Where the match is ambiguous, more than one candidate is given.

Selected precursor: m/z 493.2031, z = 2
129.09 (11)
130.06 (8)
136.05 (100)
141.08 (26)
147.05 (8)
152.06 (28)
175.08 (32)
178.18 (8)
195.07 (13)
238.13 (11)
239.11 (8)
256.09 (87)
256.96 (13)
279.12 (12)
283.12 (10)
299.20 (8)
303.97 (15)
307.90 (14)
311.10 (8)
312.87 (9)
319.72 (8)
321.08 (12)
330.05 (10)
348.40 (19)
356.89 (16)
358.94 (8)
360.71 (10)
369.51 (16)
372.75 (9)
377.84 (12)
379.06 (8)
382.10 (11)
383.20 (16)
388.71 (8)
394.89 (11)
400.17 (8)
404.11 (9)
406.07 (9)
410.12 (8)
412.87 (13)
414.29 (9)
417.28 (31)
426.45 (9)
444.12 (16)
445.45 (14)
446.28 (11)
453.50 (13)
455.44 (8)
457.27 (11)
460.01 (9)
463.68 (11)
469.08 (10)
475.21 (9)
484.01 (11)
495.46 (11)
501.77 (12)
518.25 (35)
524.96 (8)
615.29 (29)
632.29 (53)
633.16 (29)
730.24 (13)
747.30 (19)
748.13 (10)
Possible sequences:
1) S[+79.9663]ADNTLER, 98%
PTMs: phosphorylation on S1
Chemical formula: C35H61N12O19P
Calculated monoisotopic mass: 984.3914 Da
Source protein: Membrane-associated guanylate kinase, WW and PDZ domain-containing protein 1 (Magi1, Q6RHR9)
Taxon: Mus musculus
Stretches of unproven order: L6-E7
Assignments: 141.08 (b2-H3PO4), 175.08 (y1), 256.09 (b3-H3PO4), 400.17 (y3-NH3), 410.12 (y7++), 417.28 (y3), 518.25 (y4), 615.29 (y5-NH3), 632.29 (y5), 633.16 (y5 13C), 747.30 (y6), 748.13 (y6 13C)

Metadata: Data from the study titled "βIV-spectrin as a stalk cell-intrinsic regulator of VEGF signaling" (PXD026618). Organism(s): Mus musculus. Sample conditions: material: endothelial cells; extract: phosphopeptide enrichment, TiO2. Acquisition was done on Orbitrap Fusion Lumos. Fragment m/z values are accurate only to about 0.5.